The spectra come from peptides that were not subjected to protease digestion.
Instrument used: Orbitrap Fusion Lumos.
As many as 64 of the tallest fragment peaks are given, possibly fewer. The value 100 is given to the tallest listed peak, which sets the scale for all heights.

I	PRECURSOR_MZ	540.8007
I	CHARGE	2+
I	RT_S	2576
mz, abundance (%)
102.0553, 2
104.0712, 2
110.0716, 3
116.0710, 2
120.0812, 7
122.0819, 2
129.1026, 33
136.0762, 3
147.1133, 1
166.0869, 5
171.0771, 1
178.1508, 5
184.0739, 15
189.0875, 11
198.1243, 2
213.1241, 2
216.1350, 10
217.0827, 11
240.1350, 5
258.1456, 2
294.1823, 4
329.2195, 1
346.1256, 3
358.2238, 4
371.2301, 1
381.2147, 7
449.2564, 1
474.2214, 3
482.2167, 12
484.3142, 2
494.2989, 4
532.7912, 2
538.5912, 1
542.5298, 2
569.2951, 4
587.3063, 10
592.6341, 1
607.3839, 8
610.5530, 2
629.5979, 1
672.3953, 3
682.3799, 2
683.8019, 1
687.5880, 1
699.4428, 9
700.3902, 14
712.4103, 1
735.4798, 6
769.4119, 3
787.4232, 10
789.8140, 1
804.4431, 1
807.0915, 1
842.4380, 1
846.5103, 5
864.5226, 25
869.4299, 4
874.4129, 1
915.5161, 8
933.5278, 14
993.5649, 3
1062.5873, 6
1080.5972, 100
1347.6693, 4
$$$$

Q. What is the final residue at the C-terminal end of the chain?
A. That is phenylalanine (F).

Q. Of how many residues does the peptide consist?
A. It contains 9 residues.

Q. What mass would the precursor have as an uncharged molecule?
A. 1079.587 Da, calculated as (m/z − 1.00728) × 2.

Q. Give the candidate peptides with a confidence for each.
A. SEEKLISKF
Confidence: 0.99

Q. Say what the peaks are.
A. E immonium 102.06, F immonium 120.08, y1 166.09, a2 189.09, b2 217.08, y2 294.18, internal ISK 329.22, b3 346.13, internal EKL 371.23, y3 381.21, b8-H2O++ 449.26, b4 474.22, internal EKLI 484.31, y4 494.30, b5-H2O 569.30, b5 587.31, y5 607.38, a6 672.40, b6-H2O 682.38, b6 700.39, y6 735.48, b7-H2O 769.41, b7 787.42, y7-H2O 846.51, y7 864.52, b8 915.52, y8 993.56, precursor 1080.60

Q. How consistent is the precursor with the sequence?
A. Error +0.5 ppm vs. calculated m/z 540.8004.